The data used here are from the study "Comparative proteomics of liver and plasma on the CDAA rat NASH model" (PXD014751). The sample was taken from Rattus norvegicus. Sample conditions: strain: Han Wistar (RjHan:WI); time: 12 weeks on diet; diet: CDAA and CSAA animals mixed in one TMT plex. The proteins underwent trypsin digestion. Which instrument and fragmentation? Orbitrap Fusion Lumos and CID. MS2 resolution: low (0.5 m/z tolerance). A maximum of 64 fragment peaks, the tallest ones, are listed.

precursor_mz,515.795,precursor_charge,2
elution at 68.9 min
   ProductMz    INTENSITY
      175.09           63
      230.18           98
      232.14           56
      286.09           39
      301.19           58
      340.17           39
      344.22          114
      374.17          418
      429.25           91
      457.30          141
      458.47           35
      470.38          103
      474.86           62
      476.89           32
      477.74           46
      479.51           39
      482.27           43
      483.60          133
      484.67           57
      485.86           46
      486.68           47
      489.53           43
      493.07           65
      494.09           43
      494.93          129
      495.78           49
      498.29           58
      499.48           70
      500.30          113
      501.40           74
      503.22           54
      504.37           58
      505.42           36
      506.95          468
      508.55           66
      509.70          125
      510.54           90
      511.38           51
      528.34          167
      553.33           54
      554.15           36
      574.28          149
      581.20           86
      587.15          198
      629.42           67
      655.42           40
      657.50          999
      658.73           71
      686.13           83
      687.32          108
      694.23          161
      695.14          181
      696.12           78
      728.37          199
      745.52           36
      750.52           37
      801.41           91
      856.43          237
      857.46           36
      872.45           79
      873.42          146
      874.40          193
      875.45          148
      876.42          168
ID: (+229.16)-NLAEAQR (near certain)
Mods: a TMT 6/10/11-plex tag on the N-terminus | Chemical formula: C40[13C]4H76N13[15N]O14 | Intensity explained: 48% | Cleavages seen: 6 of 6 | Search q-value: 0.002 | Source protein: Electrogenic aspartate/glutamate antiporter SLC25A13, mitochondrial (Slc25a13, F1LZW6) | Cleavage: one end was not made by the enzyme | Order not shown by the fragments: none
Labelled peaks: b4 657.50, precursor-H2O^2 506.95, y3 374.17, b6 856.43, b5 728.37, b3 528.34, y5 574.28, b2 457.30, b1 344.22, a3 500.30, y6 687.32, a2 429.25, y1 175.09, y4 503.22, y2-NH3 286.09, b6 iso1 857.46, b2 iso1 458.47